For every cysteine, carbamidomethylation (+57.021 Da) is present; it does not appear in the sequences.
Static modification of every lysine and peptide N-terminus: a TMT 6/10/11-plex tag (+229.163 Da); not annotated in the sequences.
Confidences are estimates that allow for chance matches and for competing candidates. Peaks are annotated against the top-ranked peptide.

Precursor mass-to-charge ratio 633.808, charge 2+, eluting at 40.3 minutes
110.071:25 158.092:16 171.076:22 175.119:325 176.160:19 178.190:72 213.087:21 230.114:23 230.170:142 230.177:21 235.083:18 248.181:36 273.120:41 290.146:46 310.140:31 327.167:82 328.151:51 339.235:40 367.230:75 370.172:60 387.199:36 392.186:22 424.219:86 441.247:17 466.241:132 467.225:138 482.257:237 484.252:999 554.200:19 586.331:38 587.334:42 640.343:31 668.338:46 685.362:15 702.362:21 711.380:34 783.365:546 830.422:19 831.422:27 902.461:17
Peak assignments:
175.12 y1
290.15 y2
387.20 y3
484.25 y4
367.23 b1
482.26 b2
668.34 b3
783.37 b4
392.19 b4++
158.09 y1-NH3
273.12 y2-NH3
370.17 y3-NH3
466.24 y4-H2O
467.23 y4-NH3
339.24 a1
640.34 a3
213.09 internal DP
310.14 internal DPP
110.07 imm. H
230.17 tag ion
ID: HDWDPPDR - 0.99
Molecular formula: C53[13C]4H80N15[15N]O17 | Calculated mass: 1265.5992 Da | Share of listed intensity explained: 82% | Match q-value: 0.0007 | Precursor neutral mass: 1265.601 Da

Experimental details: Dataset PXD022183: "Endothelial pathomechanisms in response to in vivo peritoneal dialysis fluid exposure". Taxonomy: Homo sapiens. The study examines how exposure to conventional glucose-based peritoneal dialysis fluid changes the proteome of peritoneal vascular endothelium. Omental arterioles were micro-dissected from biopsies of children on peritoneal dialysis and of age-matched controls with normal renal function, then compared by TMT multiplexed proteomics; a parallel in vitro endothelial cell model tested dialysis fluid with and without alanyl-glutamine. Micro-dissected arteriolar rings lysed in urea/thiourea/CHAPS buffer, FASP tryptic digestion, TMT 10-plex labelling, pooled, high-pH reverse-phase offline fractionation, low-pH nano-LC-MS/MS with data-dependent top-15 HCD on Orbitrap. The protein sample was treated with trypsin for digestion. Peptides were fragmented with HCD and the spectra were recorded on Q Exactive.